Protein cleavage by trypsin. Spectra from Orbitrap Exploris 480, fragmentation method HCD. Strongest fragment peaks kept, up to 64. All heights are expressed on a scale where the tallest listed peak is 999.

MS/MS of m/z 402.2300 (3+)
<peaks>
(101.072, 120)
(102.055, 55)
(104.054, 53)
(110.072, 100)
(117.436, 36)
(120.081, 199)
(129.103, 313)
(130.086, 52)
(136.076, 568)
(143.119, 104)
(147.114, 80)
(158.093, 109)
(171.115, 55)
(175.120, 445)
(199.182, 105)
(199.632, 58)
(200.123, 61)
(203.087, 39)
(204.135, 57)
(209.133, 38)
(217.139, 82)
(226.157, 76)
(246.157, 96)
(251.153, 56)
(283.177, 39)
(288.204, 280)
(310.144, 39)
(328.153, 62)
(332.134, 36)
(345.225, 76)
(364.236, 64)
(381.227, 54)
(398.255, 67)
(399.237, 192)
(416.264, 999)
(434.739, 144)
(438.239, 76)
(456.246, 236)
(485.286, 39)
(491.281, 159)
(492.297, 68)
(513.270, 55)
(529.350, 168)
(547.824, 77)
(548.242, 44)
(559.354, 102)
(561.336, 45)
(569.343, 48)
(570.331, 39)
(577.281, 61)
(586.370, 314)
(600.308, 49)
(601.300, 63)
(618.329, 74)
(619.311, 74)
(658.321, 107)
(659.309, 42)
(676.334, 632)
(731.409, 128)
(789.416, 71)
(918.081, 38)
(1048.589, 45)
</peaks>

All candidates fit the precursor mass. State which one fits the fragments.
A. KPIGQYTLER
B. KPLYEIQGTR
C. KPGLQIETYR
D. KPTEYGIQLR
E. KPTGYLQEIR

Which one? D, KPTEYGIQLR. The matched b and y ions number 2 for A, 2 for B, 3 for C, 10 for D and 3 for E.

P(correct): 99%
Identified fragments:
101.072,immonium Q
102.055,immonium E
136.076,immonium Y
143.119,internal-GI-CO
158.093,y1-NH3
171.115,internal-GI
175.120,y1
200.123,y3-NH3(2+)
226.157,b2
288.204,y2
328.153,internal-PTE
398.255,y3-H2O
399.237,y3-NH3
416.264,y3
438.239,b4-H2O
456.246,b4
529.350,y4
569.343,y5-NH3
586.370,y5
601.300,b5-H2O
619.311,b5
658.321,b6-H2O
659.309,b6-NH3
676.334,b6
789.416,b7